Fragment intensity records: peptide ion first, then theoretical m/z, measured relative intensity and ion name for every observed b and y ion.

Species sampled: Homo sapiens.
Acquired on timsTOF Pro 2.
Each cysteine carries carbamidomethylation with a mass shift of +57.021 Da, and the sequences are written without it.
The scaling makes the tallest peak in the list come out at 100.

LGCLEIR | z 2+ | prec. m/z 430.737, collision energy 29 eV
(288.203, 62.94) <y2>
(331.143, 46.85) <b3>
(417.246, 87.40) <y3>
(530.330, 6.29) <y4>
(690.360, 63.62) <y5>
(747.382, 100.00) <y6>

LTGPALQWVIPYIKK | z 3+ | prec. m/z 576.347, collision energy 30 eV
(324.708, 55.96) <y5++>
(388.292, 45.46) <y3>
(440.250, 68.55) <b5>
(551.355, 34.28) <y4>
(553.334, 37.77) <b6>
(587.853, 50.34) <y9++>
(648.408, 100.00) <y5>
(681.393, 67.14) <b7>
(728.440, 57.32) <y12++>
(756.951, 90.19) <y13++>
(761.492, 37.06) <y6>
(807.474, 76.22) <y14++>
(860.560, 21.68) <y7>
(867.472, 43.36) <b8>
(966.541, 25.88) <b9>
(1046.640, 65.04) <y8>
(1079.625, 54.54) <b10>
(1174.698, 45.46) <y9>

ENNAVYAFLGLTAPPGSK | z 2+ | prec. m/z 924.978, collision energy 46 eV
(358.136, 23.69) <b3>
(388.219, 23.69) <y4>
(429.173, 100.00) <b4>
(485.272, 88.33) <y5>
(528.241, 34.13) <b5>
(556.309, 59.03) <y6>
(657.357, 30.52) <y7>
(691.305, 10.04) <b6>
(762.342, 24.90) <b7>
(770.441, 8.44) <y8>
(827.462, 13.26) <y9>
(909.410, 27.71) <b8>
(940.546, 17.27) <y10>
(1022.494, 34.13) <b9>
(1079.516, 6.02) <b10>
(1087.615, 39.77) <y11>
(1158.652, 41.36) <y12>
(1192.600, 17.68) <b11>
(1293.647, 15.66) <b12>
(1321.715, 20.48) <y13>
(1364.684, 28.10) <b13>
(1420.783, 24.50) <y14>
(1491.821, 12.05) <y15>
(1558.790, 10.44) <b15>

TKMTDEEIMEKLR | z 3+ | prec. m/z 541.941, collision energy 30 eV
(416.298, 61.67) <y3>
(459.758, 76.61) <y7++>
(462.238, 76.61) <b4>
(545.341, 61.67) <y4>
(632.316, 100.00) <y10++>
(676.381, 50.49) <y5>
(697.836, 87.84) <y11++>
(706.308, 70.12) <b6>
(789.465, 71.04) <y6>
(835.350, 63.57) <b7>
(1047.550, 37.38) <y8>
(1263.625, 60.74) <y10>

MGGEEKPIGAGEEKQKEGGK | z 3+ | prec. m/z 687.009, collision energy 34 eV
(375.133, 39.09) <b4>
(514.247, 73.68) <b11++>
(518.293, 90.97) <y5>
(580.799, 54.15) <y11++>
(609.310, 40.60) <y12++>
(714.378, 31.57) <y14++>
(774.447, 48.12) <y7>
(842.408, 48.12) <b8>
(899.429, 96.97) <b9>
(899.936, 34.59) <b17++>
(903.489, 100.00) <y8>
(907.468, 7.52) <y17++>
(935.979, 33.08) <y18++>
(964.490, 46.61) <y19++>

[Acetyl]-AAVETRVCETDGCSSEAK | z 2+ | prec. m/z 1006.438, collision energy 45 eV
(347.193, 28.12) <y3>
(434.225, 9.38) <y4>
(738.309, 50.00) <y7>
(769.420, 100.00) <b7>
(853.336, 87.50) <y8>
(1058.494, 44.80) <b9>
(1274.568, 38.55) <b11>

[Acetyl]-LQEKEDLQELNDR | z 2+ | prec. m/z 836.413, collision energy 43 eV
(404.189, 71.58) <y3>
(517.273, 100.00) <y4>
(646.315, 49.54) <y5>
(774.374, 59.62) <y6>
(887.458, 30.27) <y7>
(1002.485, 48.63) <y8>
(1131.528, 64.21) <y9>
(1259.623, 66.06) <y10>
(1388.665, 54.15) <y11>

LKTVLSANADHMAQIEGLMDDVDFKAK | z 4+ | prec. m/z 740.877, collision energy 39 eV
(343.234, 46.56) <b3>
(493.313, 45.68) <y4>
(534.755, 82.76) <y9++>
(555.386, 37.06) <b5>
(575.814, 62.06) <b11++>
(608.340, 16.38) <y5>
(619.808, 67.24) <y11++>
(641.335, 18.10) <b12++>
(642.419, 36.21) <b6>
(676.853, 62.06) <b13++>
(707.409, 40.53) <y6>
(713.456, 53.47) <b7>
(740.871, 68.12) <y13++>
(740.882, 93.95) <b14++>
(797.424, 45.68) <b15++>
(822.436, 60.35) <y7>
(840.419, 64.65) <y15++>
(861.946, 72.41) <b16++>
(890.457, 82.76) <b17++>
(937.463, 54.30) <y8>
(946.999, 100.00) <b18++>
(1013.563, 46.56) <b10>
(1031.982, 56.05) <y18++>
(1068.503, 62.06) <y9>
(1124.522, 75.00) <y20++>
(1160.041, 55.18) <y21++>
(1181.587, 19.82) <y10>
(1203.557, 52.59) <y22++>
(1238.609, 31.03) <y11>
(1352.699, 66.36) <b13>
(1367.651, 72.41) <y12>

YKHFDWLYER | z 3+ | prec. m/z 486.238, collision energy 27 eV
(290.658, 64.31) <y4++>
(292.166, 35.21) <b2>
(304.162, 18.77) <y2>
(346.164, 53.52) <b5++>
(439.203, 36.62) <b6++>
(467.225, 94.38) <y3>
(576.293, 16.91) <b4>
(580.309, 100.00) <y4>
(583.275, 69.97) <y8++>
(647.322, 68.07) <y9++>
(691.320, 37.08) <b5>
(766.388, 32.86) <y5>
(877.399, 25.34) <b6>
(881.415, 27.71) <y6>
(1028.484, 38.50) <y7>

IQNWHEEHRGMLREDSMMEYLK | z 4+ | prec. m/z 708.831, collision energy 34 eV
(260.197, 46.53) <y2>
(356.193, 52.10) <b3>
(552.303, 46.53) <y4>
(679.331, 40.28) <b5>
(709.823, 100.00) <b11++>
(901.416, 35.42) <y7>
(937.416, 29.17) <b7>
(1016.443, 16.66) <y8>
(1205.528, 49.32) <b19++>
(1287.060, 56.25) <b20++>
(1287.598, 42.36) <b10>